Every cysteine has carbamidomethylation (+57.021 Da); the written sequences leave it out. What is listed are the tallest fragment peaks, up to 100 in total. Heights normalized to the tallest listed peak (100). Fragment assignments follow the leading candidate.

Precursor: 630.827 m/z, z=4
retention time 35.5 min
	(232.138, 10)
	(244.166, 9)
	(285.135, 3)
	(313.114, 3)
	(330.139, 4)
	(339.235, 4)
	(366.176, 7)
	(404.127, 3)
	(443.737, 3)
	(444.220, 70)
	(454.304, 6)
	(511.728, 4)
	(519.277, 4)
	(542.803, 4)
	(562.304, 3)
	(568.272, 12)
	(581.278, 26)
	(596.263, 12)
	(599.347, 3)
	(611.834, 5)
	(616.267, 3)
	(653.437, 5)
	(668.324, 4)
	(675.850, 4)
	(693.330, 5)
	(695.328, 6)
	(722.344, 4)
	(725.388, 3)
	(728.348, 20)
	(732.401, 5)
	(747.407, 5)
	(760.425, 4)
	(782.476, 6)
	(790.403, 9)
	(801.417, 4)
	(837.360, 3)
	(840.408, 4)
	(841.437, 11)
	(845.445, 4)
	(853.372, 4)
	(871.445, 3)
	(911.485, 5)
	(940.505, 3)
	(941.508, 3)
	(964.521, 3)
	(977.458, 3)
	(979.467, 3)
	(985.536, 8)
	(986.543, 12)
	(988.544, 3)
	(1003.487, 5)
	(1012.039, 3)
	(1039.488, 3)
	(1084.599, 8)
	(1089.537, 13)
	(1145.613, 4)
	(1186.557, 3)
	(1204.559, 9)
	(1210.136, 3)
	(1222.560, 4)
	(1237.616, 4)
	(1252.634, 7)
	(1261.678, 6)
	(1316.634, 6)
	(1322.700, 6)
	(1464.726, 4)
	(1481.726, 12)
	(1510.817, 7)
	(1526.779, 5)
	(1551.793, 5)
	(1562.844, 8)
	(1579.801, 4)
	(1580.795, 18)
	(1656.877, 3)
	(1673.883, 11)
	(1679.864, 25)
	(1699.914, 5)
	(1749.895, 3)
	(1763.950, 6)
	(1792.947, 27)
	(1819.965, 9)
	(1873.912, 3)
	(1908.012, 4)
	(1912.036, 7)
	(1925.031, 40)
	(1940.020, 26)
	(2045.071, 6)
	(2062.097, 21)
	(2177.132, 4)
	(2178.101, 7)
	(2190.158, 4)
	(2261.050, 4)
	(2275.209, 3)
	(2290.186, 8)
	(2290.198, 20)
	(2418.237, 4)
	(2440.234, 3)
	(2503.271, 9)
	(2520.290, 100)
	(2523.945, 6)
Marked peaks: 232.138 is y2, 285.135 is int FH, 330.139 is y3-NH3, 366.176 is int LDH, 444.220 is y4, 519.277 is int PQHR, 568.272 is a5, 581.278 is y5, 596.263 is b5, 693.330 is b6, 725.388 is b19+++, 728.348 is y6, 841.437 is y7, 940.505 is y8, 941.508 is y8 isotope, 1145.613 is y20++, 1210.136 is y21++, 1464.726 is b13-NH3, 1481.726 is b13, 1562.844 is y14, 1580.795 is b14, 1679.864 is b15, 1699.914 is y15, 1792.947 is b16, 1908.012 is y17-NH3, 1925.031 is y17, 1940.020 is b17, 2045.071 is y18-NH3, 2062.097 is y18, 2177.132 is y19, 2290.198 is y20, 2520.290 is p
Proposed sequence: TELDHPQHRPNVGVVLFHPDGR
Conf.: high
PTMs: none
Molecular formula: C111H170N36O32
Calculated mass: 2519.2782 Da
Share of listed intensity explained: 60%
Cleavages seen: 16 of 21
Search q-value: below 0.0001
Protein's organism: Caulobacter vibrioides
Measured neutral mass: 2519.279 Da

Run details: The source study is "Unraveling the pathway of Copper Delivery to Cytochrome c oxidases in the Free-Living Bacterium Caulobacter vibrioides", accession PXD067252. The sample under study is from Caulobacter vibrioides NA1000. Experimental condition: strain: NA1000; material: whole cells. Digestion: trypsin. Instrument for these spectra: timsTOF Pro.